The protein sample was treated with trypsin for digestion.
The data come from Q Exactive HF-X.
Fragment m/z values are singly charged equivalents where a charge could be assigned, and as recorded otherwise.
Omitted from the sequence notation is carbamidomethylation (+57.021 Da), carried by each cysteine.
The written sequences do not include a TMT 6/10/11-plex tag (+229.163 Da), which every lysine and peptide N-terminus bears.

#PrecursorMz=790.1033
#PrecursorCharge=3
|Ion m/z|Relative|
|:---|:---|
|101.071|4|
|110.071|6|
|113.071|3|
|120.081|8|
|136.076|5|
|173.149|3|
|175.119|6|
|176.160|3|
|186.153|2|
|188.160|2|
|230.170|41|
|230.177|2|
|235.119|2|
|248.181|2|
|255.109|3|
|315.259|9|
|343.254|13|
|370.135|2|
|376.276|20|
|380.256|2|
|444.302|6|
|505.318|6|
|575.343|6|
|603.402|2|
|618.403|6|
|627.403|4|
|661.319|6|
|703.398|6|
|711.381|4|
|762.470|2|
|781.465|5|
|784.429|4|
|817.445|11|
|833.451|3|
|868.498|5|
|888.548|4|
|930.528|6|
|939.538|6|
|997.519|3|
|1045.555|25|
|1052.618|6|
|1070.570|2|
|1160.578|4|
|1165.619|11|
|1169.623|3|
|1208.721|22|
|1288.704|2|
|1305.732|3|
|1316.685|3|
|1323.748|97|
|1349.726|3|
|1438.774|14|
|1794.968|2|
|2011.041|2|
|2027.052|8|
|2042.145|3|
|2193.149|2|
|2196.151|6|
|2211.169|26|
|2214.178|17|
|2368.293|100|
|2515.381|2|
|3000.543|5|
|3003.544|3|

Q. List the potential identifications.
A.
1. ITMQNLN(+0.98)DRLASYLEK (prob. 99%)

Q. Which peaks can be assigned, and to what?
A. 101.071 [Q immonium]; 136.076 [Y immonium]; 230.170 [whole tag]; 315.259 [a(1)]; 343.254 [b(1)]; 376.276 [y(1)]; 444.302 [b(2)]; 505.318 [y(2)]; 575.343 [b(3)]; 618.403 [y(3)]; 703.398 [b(4)]; 711.381 [y(10)-17^2+]; 781.465 [y(4)]; 784.429 [prec-17^3+]; 817.445 [b(5)]; 833.451 [y(12)^2+]; 868.498 [y(5)]; 930.528 [b(6)]; 939.538 [y(6)]; 1045.555 [b(7)]; 1052.618 [y(7)]; 1160.578 [b(8)]; 1208.721 [y(8)]; 1305.732 [y(9)-18]; 1316.685 [b(9)]; 1323.748 [y(9)]; 1438.774 [y(10)]; 2368.293 [prec]

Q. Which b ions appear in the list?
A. b1, b2, b3, b4, b5, b6, b7, b8 and b9.

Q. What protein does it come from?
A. Keratin, type I cytoskeletal 13 (KRT13, P13646), residues 106 to 121.